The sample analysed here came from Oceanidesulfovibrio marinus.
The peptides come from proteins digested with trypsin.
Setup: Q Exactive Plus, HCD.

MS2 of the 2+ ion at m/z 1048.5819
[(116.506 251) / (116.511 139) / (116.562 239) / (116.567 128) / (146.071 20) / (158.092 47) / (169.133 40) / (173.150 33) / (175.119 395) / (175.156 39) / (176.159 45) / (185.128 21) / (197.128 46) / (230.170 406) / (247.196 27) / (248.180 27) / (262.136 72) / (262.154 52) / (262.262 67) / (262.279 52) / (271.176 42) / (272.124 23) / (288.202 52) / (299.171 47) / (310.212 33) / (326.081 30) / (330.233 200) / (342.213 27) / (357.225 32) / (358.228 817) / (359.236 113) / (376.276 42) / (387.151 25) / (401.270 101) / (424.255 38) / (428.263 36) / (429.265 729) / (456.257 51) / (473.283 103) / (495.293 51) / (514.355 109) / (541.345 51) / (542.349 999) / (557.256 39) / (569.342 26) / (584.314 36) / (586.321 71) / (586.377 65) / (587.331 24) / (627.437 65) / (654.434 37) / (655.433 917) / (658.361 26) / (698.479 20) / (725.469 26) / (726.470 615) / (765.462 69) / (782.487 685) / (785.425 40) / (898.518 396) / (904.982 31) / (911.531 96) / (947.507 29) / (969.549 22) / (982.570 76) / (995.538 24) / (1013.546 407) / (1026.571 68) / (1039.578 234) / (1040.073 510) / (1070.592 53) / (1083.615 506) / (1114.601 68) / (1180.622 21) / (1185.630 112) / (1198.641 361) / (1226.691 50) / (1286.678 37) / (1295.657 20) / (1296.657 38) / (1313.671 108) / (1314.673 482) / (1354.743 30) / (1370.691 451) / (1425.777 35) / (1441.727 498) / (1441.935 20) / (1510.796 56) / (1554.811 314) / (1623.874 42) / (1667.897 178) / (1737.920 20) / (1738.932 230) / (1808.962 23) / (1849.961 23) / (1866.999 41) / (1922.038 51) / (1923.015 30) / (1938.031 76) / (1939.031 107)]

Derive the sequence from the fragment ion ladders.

The uncharged mass of the precursor at m/z 1048.5819 (2+) is 2095.149 Da.

Reading the y ions from the C-terminus, with water plus a proton (19.018) as the start:
y1 175.119: +156.101 = R
y2 288.202: +113.083 = L/I
y3 359.236: +71.034 = A
y4 473.283: +114.047 = N
y ion 782.487: +309.204 = a gap (residues unknown)
y ion 911.531: +129.044 = E
y ion 982.570: +71.039 = A
y ion 1083.615: +101.045 = T
y ion 1198.641: +115.026 = D
y ion 1313.671: +115.030 = D
y ion 1370.691: +57.020 = G
y ion 1441.727: +71.036 = A
y ion 1554.811: +113.084 = L/I
y ion 1667.897: +113.086 = L/I
y ion 1738.932: +71.035 = A
Gap between the last y ion and the whole peptide (MH+): 357.22 = Q with the terminal +229.16

The b ions, taken from the N-terminus, build up from a proton (1.007):
b1 358.228: +357.221 = Q with the terminal +229.16
b2 429.265: +71.037 = A
b3 542.349: +113.084 = L/I
b4 655.433: +113.084 = L/I
b5 726.470: +71.037 = A
b7 898.518: +172.048 = a gap (could be D + G, in either order)
b8 1013.546: +115.028 = D
b9 1114.601: +101.055 = T
b10 1185.630: +71.029 = A
b11 1314.673: +129.043 = E
b13 1510.796: +196.123 = a gap (could be P + V, in either order)
b14 1623.874: +113.078 = L/I
b15 1737.920: +114.046 = N
b16 1808.962: +71.042 = A
b17 1922.038: +113.076 = L/I
Taking water and the last b ion from MH+ leaves 156.11 = R

Sequence with mass gaps: (tmt)-QALLAGDDTAE[196.123]LNALR. Read L as L or I.

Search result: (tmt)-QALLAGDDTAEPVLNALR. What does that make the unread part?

196.123 = PV (calculated 196.121)
Total: 2095.148 Da calculated, 2095.149 Da from the precursor.

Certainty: 99%
Matched peaks: 158.092 = y1-NH3, 169.133 = int. PV-CO, 175.119 = y1, 185.128 = int. AL, 197.128 = int. PV, 230.170 = tag ion, 271.176 = y2-NH3, 288.202 = y2, 299.171 = int. LNA, 310.212 = int. PVL, 330.233 = a1, 342.213 = y3-NH3, 358.228 = b1, 359.236 = y3, 401.270 = a2, 424.255 = int. PVLN, 429.265 = b2, 456.257 = y4-NH3, 473.283 = y4, 495.293 = int. PVLNA, 514.355 = a3, 542.349 = b3, 569.342 = y5-NH3, 627.437 = a4, 655.433 = b4, 698.479 = a5, 726.470 = b5, 765.462 = y7-NH3, 782.487 = y7, 898.518 = b7, 911.531 = y8, 982.570 = y9, 995.538 = b8-H2O, 1013.546 = b8, 1039.578 = precursor-H2O(2+), 1040.073 = precursor-NH3(2+), 1083.615 = y10, 1114.601 = b9, 1180.622 = y11-H2O, 1185.630 = b10, 1198.641 = y11, 1286.678 = a11, 1295.657 = y12-H2O, 1296.657 = b11-H2O, 1313.671 = y12, 1314.673 = b11, 1370.691 = y13, 1441.727 = y14, 1510.796 = b13, 1554.811 = y15, 1623.874 = b14, 1667.897 = y16, 1737.920 = b15, 1738.932 = y17, 1808.962 = b16, 1922.038 = b17